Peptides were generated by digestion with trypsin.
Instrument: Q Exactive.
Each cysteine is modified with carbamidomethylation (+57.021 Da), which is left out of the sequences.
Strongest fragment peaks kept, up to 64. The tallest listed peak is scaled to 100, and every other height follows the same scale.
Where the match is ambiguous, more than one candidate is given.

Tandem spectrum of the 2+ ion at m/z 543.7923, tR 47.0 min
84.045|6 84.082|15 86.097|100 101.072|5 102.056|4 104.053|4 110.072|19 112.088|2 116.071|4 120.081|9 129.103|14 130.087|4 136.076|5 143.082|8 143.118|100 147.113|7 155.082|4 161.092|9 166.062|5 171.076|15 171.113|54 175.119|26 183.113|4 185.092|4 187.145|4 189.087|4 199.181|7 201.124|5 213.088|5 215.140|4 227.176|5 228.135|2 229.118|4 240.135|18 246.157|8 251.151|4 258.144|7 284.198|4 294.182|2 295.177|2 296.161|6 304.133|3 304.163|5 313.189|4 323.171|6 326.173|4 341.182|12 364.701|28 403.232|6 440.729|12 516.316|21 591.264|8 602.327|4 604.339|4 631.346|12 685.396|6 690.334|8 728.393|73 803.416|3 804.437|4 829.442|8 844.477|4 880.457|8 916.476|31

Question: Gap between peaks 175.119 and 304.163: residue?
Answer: A residue mass of 129.043, that of glutamate (E), matches the observed gap of 129.044.

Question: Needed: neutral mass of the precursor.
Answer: A neutral mass of 1085.570 Da follows from (m/z − 1.00728) × 2.

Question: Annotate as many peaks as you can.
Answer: {"E-H2O immonium": 84.045, "L/I immonium": 86.097, "E immonium": 102.056, "R-NH3 immonium": 112.088, "a2": 143.118, "int(ST-CO)": 161.092, "int(ST-H2O)": 171.076, "b2": 171.113, "y1": 175.119, "int(LS-H2O)": 183.113, "int(PD-CO)": 185.092, "int(ST)": 189.087, "int(LS)": 201.124, "int(PD)": 213.088, "int(DL)": 229.118, "b3-H2O": 240.135, "b3": 258.144, "y2": 304.163, "int(PDL)": 326.173, "b4-H2O": 341.182, "y6^2": 364.701, "y3": 403.232, "y4": 516.316, "y5": 631.346, "y6": 728.393, "y7": 829.442, "y8": 916.476}

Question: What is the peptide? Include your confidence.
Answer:
1. GLSTPDLVER (0.99)

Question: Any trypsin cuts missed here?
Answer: None present.

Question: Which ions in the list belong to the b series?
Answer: b2 and b3.